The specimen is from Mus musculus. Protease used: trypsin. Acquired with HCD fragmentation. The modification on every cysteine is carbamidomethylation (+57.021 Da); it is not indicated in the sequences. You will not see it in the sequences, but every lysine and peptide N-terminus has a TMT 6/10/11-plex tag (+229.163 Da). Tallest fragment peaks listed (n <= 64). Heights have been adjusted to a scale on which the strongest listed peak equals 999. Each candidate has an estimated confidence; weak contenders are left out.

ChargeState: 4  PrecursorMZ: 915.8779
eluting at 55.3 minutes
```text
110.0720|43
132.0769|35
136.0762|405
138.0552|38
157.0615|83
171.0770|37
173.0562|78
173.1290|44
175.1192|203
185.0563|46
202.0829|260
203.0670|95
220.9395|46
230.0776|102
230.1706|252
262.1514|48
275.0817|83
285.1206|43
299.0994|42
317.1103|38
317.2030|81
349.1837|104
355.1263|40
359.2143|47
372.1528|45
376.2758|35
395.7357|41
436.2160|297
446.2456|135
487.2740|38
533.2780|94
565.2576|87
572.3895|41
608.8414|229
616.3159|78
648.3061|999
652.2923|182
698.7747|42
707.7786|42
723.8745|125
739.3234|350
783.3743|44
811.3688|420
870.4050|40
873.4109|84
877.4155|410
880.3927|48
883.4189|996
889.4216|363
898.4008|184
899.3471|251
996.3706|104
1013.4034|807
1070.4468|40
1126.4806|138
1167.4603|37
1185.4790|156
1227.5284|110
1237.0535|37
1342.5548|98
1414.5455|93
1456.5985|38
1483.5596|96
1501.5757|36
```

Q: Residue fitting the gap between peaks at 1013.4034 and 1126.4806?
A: Subtraction gives 113.0772, which matches the residue mass of leucine or isoleucine (L/I) (113.0841).

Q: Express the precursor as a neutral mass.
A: In daltons, 3659.482, from (m/z − 1.00728) × 4.

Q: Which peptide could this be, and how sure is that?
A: SESDYSDGDNDSINSTSNSNDTINCSSESSSR
Certainty: 99%
Other contenders: none found

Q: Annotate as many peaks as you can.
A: 175.12 (y1); 262.15 (y2); 349.18 (y3); 436.22 (y4); 565.26 (y5); 652.29 (y6); 739.32 (y7); 899.35 (y8); 1013.40 (y9); 1126.48 (y10); 1227.53 (y11); 1342.55 (y12); 1456.60 (y13); 317.20 (b1); 446.25 (b2); 533.28 (b3); 648.31 (b4); 811.37 (b5); 898.40 (b6); 1070.45 (b8); 1185.48 (b9); 1414.55 (b11); 1501.58 (b12); 996.37 (y9-NH3); 880.39 (b6-H2O); 1167.46 (b9-H2O); 1483.56 (b12-H2O); 783.37 (a5); 870.41 (a6); 173.06 (internal DG); 185.06 (internal SD-H2O); 202.08 (internal NS); 203.07 (internal SD); 230.08 (internal DN); 275.08 (internal NC); 299.10 (internal NDS-H2O); 317.11 (internal NDS); 136.08 (imm(Y)); 230.17 (whole tag)

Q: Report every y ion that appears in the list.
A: y1, y2, y3, y4, y5, y6, y7, y8, y9, y10, y11, y12 and y13.

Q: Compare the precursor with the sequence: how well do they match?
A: theoretical_mz=915.8754; error=+2.8 ppm.